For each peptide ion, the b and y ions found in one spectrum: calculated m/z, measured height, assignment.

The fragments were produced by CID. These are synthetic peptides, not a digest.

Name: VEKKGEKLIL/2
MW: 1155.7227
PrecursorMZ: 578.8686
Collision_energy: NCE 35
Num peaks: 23
229.118 3 b2
245.186 4 y2
308.207 1 y5^2+
336.190 1 b6^2+
357.213 1 b3
358.270 1 y3
400.237 3 b7^2+
456.779 9 b8^2+
464.813 32 y8^2+
485.308 3 b4
486.365 4 y4
513.321 100 b9^2+
529.334 4 y9^2+
542.330 1 b5
615.408 1 y5
671.372 3 b6
672.429 9 y6
799.467 6 b7
800.524 11 y7
912.551 7 b8
928.619 4 y8
1025.635 1 b9
1057.662 1 y9

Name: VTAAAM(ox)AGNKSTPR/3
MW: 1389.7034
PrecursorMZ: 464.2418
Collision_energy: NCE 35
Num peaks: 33
175.119 1 y1
187.113 1 y3^2+
201.123 13 b2
272.160 1 b3
272.172 1 y2
294.677 1 y5^2+
343.198 2 b4
351.698 1 y6^2+
373.219 1 y3
380.209 1 y7^2+
414.235 1 b5
415.728 1 y8^2+
460.251 1 y4
466.237 1 b10^2+
489.245 3 y9^2+
509.753 1 b11^2+
524.764 16 y10^2+
560.277 18 b12^2+
560.282 18 y11^2+
561.270 8 b6
588.346 1 y5
595.801 100 y12^2+
608.803 1 b13^2+
632.307 1 b7
646.325 17 y13^2+
689.329 1 b8
702.389 1 y6
759.411 1 y7
803.372 1 b9
830.448 1 y8
931.467 1 b10
977.483 1 y9
1018.499 1 b11

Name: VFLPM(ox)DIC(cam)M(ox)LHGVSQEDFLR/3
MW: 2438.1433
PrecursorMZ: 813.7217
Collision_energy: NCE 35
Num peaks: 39
247.144 12 b2
275.653 1 y4^2+
288.203 1 y2
340.174 1 y5^2+
360.228 12 b3
404.203 1 y6^2+
435.271 4 y3
447.719 1 y7^2+
457.281 7 b4
497.254 1 y8^2+
550.298 2 y4
594.294 6 y10^2+
604.316 1 b5
650.836 3 y11^2+
679.341 2 y5
719.343 1 b6
723.833 1 b12^2+
724.354 5 y12^2+
773.367 5 b13^2+
804.369 9 y13^2+
807.400 1 y6
832.427 2 b7
860.911 4 y14^2+
880.912 2 b15^2+
894.432 6 y7
945.433 2 b16^2+
992.458 8 b8
993.500 100 y8
1002.947 1 b17^2+
1050.521 33 y9
1076.481 2 b18^2+
1170.545 3 y19^2+
1187.580 2 y10
1252.577 1 b10
1300.664 1 y11
1389.636 1 b11
1545.726 1 b13
1760.817 1 b15
1835.841 1 y15

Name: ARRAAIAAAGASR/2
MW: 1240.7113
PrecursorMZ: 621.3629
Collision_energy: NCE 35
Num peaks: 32
175.119 1 y1
228.146 6 b2
262.151 1 y2
320.206 1 b6^2+
333.188 1 y3
355.725 2 b7^2+
358.706 1 y8^2+
384.247 7 b3
390.210 5 y4
391.243 2 b8^2+
394.225 1 y9^2+
426.762 2 b9^2+
455.272 4 b10^2+
455.284 4 b4
461.247 5 y5
490.791 10 b11^2+
507.794 100 y11^2+
532.284 5 y6
534.307 16 b12^2+
585.844 10 y12^2+
603.321 77 y7
639.405 2 b6
710.442 2 b7
716.405 7 y8
781.479 2 b8
787.442 9 y9
852.516 1 b9
858.479 50 y10
909.538 1 b10
980.575 4 b11
1014.580 24 y11
1067.607 7 b12

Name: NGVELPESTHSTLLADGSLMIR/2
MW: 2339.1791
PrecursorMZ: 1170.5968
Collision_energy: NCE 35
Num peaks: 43
400.183 1 b4
419.243 7 y3
513.267 4 b5
532.328 1 y4
610.320 1 b6
619.360 10 y5
676.381 74 y6
683.336 2 b13^2+
707.380 2 y13^2+
739.362 2 b7
775.396 1 b15^2+
791.408 14 y7
801.419 2 y15^2+
826.394 5 b8
861.421 25 b17^2+
862.445 31 y8
914.467 65 y17^2+
927.442 15 b9
971.009 50 y18^2+
975.529 27 y9
1026.999 10 b20^2+
1035.530 17 y19^2+
1064.501 10 b10
1083.541 5 b21^2+
1088.613 15 y10
1113.575 16 y21^2+
1151.533 17 b11
1189.661 19 y11
1252.580 5 b12
1276.693 45 y12
1365.664 12 b13
1413.752 23 y13
1478.749 15 b14
1514.800 21 y14
1549.786 12 b15
1601.832 26 y15
1664.813 47 b16
1721.834 8 b17
1730.874 4 y16
1808.866 10 b18
1827.927 100 y17
1921.950 6 b19
1941.011 6 y18

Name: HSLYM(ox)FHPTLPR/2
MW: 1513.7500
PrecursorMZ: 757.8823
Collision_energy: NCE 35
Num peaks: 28
225.098 7 b2
272.172 25 y2
338.182 5 b3
385.256 11 y3
398.178 4 b6^2+
434.245 1 y7^2+
466.708 3 b7^2+
486.303 8 y4
501.246 9 b4
515.234 9 b8^2+
583.356 100 y5
589.295 9 y9^2+
622.300 8 b10^2+
645.837 36 y10^2+
648.281 7 b5
689.353 31 y11^2+
720.415 35 y6
795.349 16 b6
867.484 13 y7
932.408 44 b7
1014.519 12 y8
1029.461 8 b8
1130.509 3 b9
1177.582 18 y9
1243.593 9 b10
1290.666 15 y10
1340.646 6 b11
1377.698 2 y11

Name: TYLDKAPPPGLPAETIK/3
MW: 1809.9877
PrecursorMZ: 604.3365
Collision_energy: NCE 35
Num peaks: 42
181.126 1 y3^2+
260.197 1 y2
265.118 13 b2
281.166 1 y5^2+
329.692 22 y6^2+
361.245 1 y3
378.202 3 b3
386.234 3 y7^2+
395.211 5 b7^2+
443.737 15 b8^2+
463.271 3 y9^2+
490.287 1 y4
492.263 5 b9^2+
493.229 2 b4
511.798 8 y10^2+
520.774 7 b10^2+
560.324 23 y11^2+
561.324 15 y5
577.316 30 b11^2+
595.843 5 y12^2+
621.324 3 b5
625.843 1 b12^2+
658.377 41 y6
661.361 1 b13^2+
692.361 11 b6
717.404 9 y14^2+
725.882 1 b14^2+
771.461 2 y7
773.946 100 y15^2+
776.406 3 b15^2+
789.414 6 b7
828.483 6 y8
832.948 1 b16^2+
855.477 1 y16^2+
886.467 1 b8
925.535 19 y9
1022.588 2 y10
1040.541 3 b10
1119.641 1 y11
1153.625 6 b11
1190.678 1 y12
1321.715 1 b13

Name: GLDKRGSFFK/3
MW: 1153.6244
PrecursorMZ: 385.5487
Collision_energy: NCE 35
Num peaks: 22
147.113 4 y1
171.113 15 b2
207.621 1 b4^2+
286.140 16 b3
294.181 2 y2
314.182 1 b6^2+
357.698 2 b7^2+
371.206 6 y6^2+
414.235 1 b4
431.233 4 b8^2+
435.253 99 y7^2+
441.250 2 y3
492.767 100 y8^2+
504.767 17 b9^2+
528.282 1 y4
549.309 1 y9^2+
570.336 1 b5
585.303 2 y5
627.357 1 b6
714.389 1 b7
741.404 2 y6
861.458 1 b8

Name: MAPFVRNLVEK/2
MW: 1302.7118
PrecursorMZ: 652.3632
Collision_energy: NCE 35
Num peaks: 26
203.085 1 b2
276.155 4 y2
300.138 1 b3
301.679 1 y5^2+
375.224 2 y3
408.713 1 b7^2+
429.264 1 y7^2+
447.206 1 b4
465.255 1 b8^2+
488.308 1 y4
514.789 1 b9^2+
546.274 1 b5
551.324 100 y9^2+
579.310 1 b10^2+
586.843 9 y10^2+
602.351 1 y5
702.376 2 b6
758.452 3 y6
816.419 1 b7
857.520 3 y7
929.503 4 b8
1004.589 2 y8
1028.571 17 b9
1101.641 8 y9
1157.614 11 b10
1172.679 1 y10

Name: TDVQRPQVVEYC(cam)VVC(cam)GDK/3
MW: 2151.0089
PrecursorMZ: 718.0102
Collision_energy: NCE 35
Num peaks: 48
217.082 2 b2
240.100 1 y4^2+
262.140 1 y2
316.150 4 b3
319.161 14 y3
339.168 1 y6^2+
349.185 2 b6^2+
413.214 5 b7^2+
419.183 5 y7^2+
444.209 3 b4
462.749 32 b8^2+
479.192 37 y4
500.715 26 y8^2+
512.283 28 b9^2+
565.236 6 y9^2+
576.804 56 b10^2+
578.260 30 y5
600.310 12 b5
614.770 10 y10^2+
658.336 40 b11^2+
664.305 13 y11^2+
677.329 31 y6
697.363 3 b6
728.334 2 y12^2+
738.351 26 b12^2+
776.860 13 y13^2+
787.885 26 b13^2+
825.421 7 b7
837.359 100 y7
837.419 100 b14^2+
854.911 29 y14^2+
917.435 55 b15^2+
918.940 35 y15^2+
924.490 19 b8
945.945 4 b16^2+
968.474 72 y16^2+
1000.423 43 y8
1003.459 84 b17^2+
1023.558 13 b9
1025.988 2 y17^2+
1129.465 35 y9
1152.601 15 b10
1228.534 9 y10
1315.664 4 b11
1327.602 1 y11
1475.695 1 b12
1574.763 1 b13
1673.832 1 b14